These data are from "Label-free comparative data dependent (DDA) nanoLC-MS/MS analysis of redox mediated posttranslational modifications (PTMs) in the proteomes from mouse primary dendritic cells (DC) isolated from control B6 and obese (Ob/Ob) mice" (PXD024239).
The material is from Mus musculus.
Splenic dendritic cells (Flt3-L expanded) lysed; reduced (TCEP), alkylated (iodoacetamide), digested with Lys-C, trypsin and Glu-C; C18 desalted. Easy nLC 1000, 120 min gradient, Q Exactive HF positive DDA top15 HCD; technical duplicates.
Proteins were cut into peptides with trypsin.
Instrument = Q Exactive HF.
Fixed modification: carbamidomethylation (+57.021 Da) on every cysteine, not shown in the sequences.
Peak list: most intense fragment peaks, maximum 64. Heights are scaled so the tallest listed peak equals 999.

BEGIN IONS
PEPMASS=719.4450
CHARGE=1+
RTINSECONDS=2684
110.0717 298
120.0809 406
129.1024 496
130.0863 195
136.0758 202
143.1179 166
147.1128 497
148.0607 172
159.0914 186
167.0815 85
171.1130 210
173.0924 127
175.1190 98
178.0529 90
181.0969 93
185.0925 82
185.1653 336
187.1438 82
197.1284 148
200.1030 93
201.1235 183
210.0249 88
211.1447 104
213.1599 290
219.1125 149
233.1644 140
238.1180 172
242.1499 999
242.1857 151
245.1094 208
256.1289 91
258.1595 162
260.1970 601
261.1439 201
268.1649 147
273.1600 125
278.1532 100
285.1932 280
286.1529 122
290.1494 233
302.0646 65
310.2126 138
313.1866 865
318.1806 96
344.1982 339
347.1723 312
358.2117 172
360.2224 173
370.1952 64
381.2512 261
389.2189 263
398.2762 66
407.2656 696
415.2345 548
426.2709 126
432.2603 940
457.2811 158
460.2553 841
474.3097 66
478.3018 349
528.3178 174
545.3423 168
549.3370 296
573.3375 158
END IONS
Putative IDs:
1. GLAAFLK	firm
Modifications: none | Calculated mass: 718.4378 Da | Intensity explained: 52% | Cleavages seen: 5 of 6 | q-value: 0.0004 | Protein: Splicing factor 3B subunit 1 (Sf3b1, Q99NB9) | Species: Mus musculus
Fragment assignments: 242.1499 [b3] | 432.2603 [a5] | 313.1866 [b4] | 460.2553 [b5] | 407.2656 [y3] | 260.1970 [y2] | 147.1128 [y1] | 129.1024 [y1-H2O] | 120.0809 [imm(F)] | 478.3018 [y4] | 549.3370 [y5] | 285.1932 [a4] | 290.1494 [internal AAF] | 171.1130 [b2] | 545.3423 [a6] | 143.1179 [a2] | 573.3375 [b6] | 242.1857 [y2-H2O]